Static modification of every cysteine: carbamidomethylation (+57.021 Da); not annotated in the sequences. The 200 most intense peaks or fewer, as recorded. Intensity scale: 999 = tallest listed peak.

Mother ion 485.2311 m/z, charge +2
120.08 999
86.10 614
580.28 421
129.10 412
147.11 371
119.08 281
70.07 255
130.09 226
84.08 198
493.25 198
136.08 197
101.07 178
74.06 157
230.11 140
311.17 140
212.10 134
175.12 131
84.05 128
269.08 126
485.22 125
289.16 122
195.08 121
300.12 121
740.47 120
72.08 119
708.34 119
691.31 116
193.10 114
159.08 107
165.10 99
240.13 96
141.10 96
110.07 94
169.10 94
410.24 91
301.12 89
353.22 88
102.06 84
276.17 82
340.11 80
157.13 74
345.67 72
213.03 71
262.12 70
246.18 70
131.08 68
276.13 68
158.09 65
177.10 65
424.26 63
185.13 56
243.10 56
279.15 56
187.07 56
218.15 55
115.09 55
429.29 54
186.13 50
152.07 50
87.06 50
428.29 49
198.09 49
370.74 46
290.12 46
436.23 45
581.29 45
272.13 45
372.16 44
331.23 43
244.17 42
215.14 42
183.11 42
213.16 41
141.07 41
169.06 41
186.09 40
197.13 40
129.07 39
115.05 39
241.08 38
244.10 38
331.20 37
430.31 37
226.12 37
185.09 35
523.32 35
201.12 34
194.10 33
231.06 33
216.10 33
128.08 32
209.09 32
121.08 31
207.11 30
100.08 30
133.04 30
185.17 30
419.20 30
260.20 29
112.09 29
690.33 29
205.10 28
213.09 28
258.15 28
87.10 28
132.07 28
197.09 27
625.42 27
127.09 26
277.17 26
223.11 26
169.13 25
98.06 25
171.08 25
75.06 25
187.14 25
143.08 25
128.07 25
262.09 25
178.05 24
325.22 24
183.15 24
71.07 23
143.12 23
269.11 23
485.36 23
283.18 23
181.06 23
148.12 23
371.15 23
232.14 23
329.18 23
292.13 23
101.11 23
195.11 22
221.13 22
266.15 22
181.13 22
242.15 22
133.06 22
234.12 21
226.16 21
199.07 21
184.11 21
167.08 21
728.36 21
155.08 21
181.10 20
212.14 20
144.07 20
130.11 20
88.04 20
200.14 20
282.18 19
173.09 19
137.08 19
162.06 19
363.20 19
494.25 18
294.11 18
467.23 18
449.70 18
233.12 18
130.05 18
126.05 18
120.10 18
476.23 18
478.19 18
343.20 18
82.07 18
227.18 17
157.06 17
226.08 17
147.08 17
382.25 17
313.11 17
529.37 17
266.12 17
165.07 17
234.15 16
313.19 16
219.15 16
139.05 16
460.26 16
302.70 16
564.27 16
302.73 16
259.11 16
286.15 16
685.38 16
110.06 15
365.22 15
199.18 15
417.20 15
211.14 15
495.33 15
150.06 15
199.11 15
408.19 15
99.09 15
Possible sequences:
1) GGFQSGFGGR	0.99
Modifications: none
Monoisotopic mass: 968.4464 Da
Precursor mass error: +1.3 ppm
Bonds covered: 8 of 9
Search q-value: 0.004
Species: Caenorhabditis elegans
Observed mass: 968.448 Da
Ion assignments: 120.08 = imm F | 580.28 = y6 | 493.25 = y5 | 101.07 = imm Q | 175.12 = y1 | 84.05 = imm Q-NH3 | 289.16 = y3 | 708.34 = y7 | 691.31 = y7-NH3 | 345.67 = y7-H2O^2+ | 262.12 = b3 | 158.09 = y1-NH3 | 87.06 = a2 | 436.23 = y4 | 581.29 = y6 isotope | 272.13 = y3-NH3 | 115.05 = b2 | 121.08 = imm F isotope | 419.20 = y4-NH3 | 112.09 = imm R-NH3 | 690.33 = y7-H2O | 232.14 = y2 | 292.13 = int. SGF | 234.12 = a3 | 494.25 = y5 isotope | 476.23 = precursor-H2O^2+

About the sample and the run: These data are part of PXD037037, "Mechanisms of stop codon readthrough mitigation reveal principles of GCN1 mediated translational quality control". The study's record names Caenorhabditis elegans and Homo sapiens. Digested with trypsin. Recorded with HCD fragmentation (instrument: Q Exactive HF).